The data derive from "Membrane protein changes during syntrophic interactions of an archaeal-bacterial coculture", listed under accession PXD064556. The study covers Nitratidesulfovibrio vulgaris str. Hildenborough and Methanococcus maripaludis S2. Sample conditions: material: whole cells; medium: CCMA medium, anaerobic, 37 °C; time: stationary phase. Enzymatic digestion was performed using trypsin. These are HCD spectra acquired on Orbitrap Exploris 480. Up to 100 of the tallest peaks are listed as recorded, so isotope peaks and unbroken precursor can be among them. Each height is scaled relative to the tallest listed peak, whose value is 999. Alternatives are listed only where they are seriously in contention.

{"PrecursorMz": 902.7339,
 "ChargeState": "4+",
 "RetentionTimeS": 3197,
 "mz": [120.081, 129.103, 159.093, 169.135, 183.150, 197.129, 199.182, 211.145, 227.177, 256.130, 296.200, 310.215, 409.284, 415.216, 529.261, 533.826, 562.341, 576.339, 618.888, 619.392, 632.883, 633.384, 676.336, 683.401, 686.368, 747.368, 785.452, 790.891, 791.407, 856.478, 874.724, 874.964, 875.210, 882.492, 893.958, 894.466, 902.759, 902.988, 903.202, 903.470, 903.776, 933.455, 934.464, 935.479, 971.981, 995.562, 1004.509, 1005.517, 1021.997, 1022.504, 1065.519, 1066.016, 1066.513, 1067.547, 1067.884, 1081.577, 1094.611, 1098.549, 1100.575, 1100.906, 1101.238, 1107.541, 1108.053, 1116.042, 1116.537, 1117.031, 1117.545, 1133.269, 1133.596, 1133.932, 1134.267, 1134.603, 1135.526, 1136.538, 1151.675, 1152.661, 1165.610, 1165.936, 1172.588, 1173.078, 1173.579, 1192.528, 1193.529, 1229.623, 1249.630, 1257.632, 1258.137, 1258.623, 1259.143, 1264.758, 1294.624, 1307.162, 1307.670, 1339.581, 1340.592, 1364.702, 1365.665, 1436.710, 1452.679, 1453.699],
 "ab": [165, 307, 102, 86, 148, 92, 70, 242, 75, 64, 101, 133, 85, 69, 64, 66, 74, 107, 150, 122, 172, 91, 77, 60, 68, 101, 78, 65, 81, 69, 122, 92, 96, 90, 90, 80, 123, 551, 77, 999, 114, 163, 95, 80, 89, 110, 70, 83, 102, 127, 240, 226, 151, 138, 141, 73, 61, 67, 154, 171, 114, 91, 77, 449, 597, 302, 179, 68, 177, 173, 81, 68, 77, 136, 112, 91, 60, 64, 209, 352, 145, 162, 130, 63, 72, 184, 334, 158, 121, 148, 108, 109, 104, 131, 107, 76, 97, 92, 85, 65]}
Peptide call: LPVVSEEKLVGIITSTDFVKLFGSDWAFNHMK
Probability correct: 99%
PTMs: none
Formula: C168H259N39O47S
Backbone bonds with an ion: 22 of 31
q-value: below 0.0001
Source protein: CBS domain (MMP1252, Q6LXU5)
Taxon: Methanococcus maripaludis
Neutral mass: 3606.906 Da
Labelled peaks: 120.081 is imm(F); 129.103 is y1-18; 159.093 is imm(W); 169.135 is int PV-28; 183.150 is a2; 197.129 is int PV; 199.182 is int II-28; 211.145 is b2; 227.177 is int II; 296.200 is int PVV; 310.215 is b3; 409.284 is b4; 415.216 is y3; 529.261 is y4; 576.339 is b11^2; 632.883 is b12^2; 633.384 is b12^2 isotope; 676.336 is y5; 747.368 is y6; 790.891 is y13^2; 882.492 is b8; 933.455 is y7; 934.464 is y7 isotope; 1021.997 is y17^2; 1022.504 is y17^2 isotope; 1065.519 is y18^2; 1066.016 is y18^2 isotope; 1066.513 is y18^2 2nd isotope; 1107.541 is y19-17^2; 1108.053 is y19-17^2 isotope; 1116.042 is y19^2; 1116.537 is y19^2 isotope; 1117.031 is y19^2 2nd isotope; 1133.269 is y30^3; 1133.596 is y30^3 isotope; 1133.932 is y30^3 2nd isotope; 1134.267 is y30^3 3rd isotope; 1135.526 is y9; 1151.675 is b11; 1165.610 is y31^3; 1165.936 is y31^3 isotope; 1172.588 is y20^2; 1192.528 is y10; 1193.529 is y10 isotope; 1257.632 is y22^2; 1258.137 is y22^2 isotope; 1264.758 is b12; 1307.162 is y23^2; 1307.670 is y23^2 isotope; 1339.581 is y11; 1340.592 is y11 isotope; 1452.679 is y12